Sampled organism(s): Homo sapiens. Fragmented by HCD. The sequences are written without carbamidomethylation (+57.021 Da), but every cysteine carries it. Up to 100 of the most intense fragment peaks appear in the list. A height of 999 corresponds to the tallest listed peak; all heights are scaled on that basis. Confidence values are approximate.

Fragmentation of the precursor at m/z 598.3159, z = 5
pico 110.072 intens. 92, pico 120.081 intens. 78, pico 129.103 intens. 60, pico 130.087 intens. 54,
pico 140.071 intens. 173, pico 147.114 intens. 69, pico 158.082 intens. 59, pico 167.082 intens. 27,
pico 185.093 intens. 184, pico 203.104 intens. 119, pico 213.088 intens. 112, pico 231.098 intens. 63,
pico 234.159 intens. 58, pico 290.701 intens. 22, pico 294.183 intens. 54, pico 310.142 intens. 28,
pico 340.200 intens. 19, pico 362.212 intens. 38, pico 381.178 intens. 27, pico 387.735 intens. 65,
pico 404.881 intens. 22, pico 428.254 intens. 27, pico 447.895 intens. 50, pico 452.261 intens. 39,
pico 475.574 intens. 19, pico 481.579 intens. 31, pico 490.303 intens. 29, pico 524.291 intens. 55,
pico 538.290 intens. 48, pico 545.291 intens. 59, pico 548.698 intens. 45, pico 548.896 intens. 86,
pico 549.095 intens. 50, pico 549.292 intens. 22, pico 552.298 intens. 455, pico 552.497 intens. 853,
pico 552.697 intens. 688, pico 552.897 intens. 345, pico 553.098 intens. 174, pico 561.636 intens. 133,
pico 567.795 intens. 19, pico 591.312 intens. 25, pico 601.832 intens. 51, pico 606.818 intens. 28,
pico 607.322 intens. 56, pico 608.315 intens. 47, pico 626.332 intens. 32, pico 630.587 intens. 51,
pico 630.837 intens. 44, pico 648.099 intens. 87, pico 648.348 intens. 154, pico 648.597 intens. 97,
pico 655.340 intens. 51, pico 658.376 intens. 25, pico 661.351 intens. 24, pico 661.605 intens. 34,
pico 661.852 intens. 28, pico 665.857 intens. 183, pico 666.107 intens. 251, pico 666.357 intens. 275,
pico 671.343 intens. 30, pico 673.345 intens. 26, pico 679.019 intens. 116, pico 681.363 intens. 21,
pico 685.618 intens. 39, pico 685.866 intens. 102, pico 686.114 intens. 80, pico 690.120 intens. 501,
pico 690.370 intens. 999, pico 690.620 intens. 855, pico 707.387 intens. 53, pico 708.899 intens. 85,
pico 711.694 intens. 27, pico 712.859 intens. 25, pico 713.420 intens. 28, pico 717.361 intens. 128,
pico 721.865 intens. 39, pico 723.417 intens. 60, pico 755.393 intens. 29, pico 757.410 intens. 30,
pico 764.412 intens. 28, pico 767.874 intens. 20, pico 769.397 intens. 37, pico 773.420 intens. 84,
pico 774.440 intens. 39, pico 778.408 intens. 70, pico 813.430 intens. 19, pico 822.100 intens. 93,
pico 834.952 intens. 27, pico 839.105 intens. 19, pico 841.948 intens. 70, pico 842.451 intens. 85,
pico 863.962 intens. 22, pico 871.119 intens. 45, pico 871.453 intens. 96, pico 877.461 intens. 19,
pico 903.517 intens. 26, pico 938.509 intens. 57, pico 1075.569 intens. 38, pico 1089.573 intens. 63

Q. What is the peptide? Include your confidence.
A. DLTPAKVLDASGHHETLIGEEQRPVFK
Reliability: good, 90%

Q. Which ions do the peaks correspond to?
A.
110.07	Imm-H
120.08	Imm-F
129.10	y1-H2O
130.09	y1-NH3
147.11	y1
294.18	y2
387.74	y6^2+
452.26	y7^2+
490.30	y4
545.29	y9^2+
552.70	y25^5+
552.90	y25^5+ iso1
553.10	y25^5+ iso2
561.64	y14^3+
601.83	y10^2+
607.32	y15^3+
626.33	y16^3+
655.34	y17^3+
658.38	y11^2+
679.02	y18^3+
708.90	y12^2+
717.36	y19^3+
764.41	y13-H2O^2+
773.42	y13^2+
841.95	y14^2+
842.45	y14^2+ iso1
903.52	y7
1089.57	y9